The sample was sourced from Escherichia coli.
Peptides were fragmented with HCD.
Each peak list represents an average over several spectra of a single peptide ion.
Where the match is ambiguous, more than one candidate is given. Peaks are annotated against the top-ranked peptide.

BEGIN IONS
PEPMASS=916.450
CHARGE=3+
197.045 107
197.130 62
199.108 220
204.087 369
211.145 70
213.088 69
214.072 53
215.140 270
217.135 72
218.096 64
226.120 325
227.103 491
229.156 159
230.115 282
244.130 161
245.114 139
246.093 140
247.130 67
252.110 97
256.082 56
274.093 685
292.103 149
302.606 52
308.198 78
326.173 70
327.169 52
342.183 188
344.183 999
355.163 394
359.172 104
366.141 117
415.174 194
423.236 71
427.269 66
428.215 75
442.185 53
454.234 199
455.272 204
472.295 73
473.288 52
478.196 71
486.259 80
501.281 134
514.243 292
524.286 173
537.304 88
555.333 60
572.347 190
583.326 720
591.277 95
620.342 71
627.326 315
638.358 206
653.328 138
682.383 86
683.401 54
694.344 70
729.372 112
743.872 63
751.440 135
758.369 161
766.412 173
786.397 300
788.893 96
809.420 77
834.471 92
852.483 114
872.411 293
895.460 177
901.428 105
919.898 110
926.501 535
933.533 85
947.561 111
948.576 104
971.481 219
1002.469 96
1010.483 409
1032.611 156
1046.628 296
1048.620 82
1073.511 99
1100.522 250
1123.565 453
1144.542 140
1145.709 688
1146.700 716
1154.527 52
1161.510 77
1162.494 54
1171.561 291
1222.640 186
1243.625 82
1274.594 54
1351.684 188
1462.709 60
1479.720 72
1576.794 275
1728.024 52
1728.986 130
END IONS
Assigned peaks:
344.183	int(LET)
1123.565	y9
1010.483	y8
355.163	int(PQE)
627.326	b5
872.411	b7
514.243	b4
1171.561	b10
1576.794	y13
1100.522	b9
971.481	b8
454.234	int(PQEV)
415.174	b3
1351.684	y11
1222.640	y10
895.460	y7
524.286	y4
766.412	y6
758.369	b6
653.328	y5
359.172	int(LMN)
788.893	y13²⁺
423.236	y3
326.173	int(LET-H2O)
1462.709	y12-NH3
1154.527	b10-NH3
327.169	y5²⁺
Rank 1: AHY[Carbamyl]VLMNVEAPQEVIDELETTFR (99%)
PTMs: carbamylation on Y3
Molecular formula: C121H187N31O40S
Bonds covered: 17 of 22